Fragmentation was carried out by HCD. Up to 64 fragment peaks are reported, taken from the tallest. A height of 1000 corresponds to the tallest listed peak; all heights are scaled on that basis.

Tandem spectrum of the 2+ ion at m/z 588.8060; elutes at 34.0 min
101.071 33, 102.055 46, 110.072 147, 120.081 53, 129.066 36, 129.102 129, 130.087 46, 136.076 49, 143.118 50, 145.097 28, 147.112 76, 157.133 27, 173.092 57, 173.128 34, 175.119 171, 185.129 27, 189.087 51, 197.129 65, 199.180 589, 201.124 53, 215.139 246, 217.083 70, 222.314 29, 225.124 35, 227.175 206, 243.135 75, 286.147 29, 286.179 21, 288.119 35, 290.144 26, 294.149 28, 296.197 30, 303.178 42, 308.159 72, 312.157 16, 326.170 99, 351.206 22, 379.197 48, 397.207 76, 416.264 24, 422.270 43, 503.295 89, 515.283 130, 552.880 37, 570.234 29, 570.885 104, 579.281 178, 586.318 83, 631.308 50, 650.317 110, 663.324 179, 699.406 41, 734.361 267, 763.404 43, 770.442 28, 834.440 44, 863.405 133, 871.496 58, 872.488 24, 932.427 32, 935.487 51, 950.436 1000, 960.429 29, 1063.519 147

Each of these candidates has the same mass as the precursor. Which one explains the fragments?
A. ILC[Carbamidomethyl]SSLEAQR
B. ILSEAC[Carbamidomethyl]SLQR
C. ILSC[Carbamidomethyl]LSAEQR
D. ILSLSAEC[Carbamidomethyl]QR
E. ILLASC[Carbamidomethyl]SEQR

B

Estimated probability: 0.99
Identified fragments:
175.119 → y1
303.178 → y2
416.264 → y3
503.295 → y4
663.324 → y5
734.361 → y6
863.405 → y7
950.436 → y8
1063.519 → y9
227.175 → b2
286.147 → y2-NH3
932.427 → y8-H2O
296.197 → b3-H2O
199.180 → a2
173.128 → int. LS-CO
189.087 → int. SE-CO
201.124 → int. LS
217.083 → int. SE
288.119 → int. SEA
101.071 → imm(Q)
102.055 → imm(E)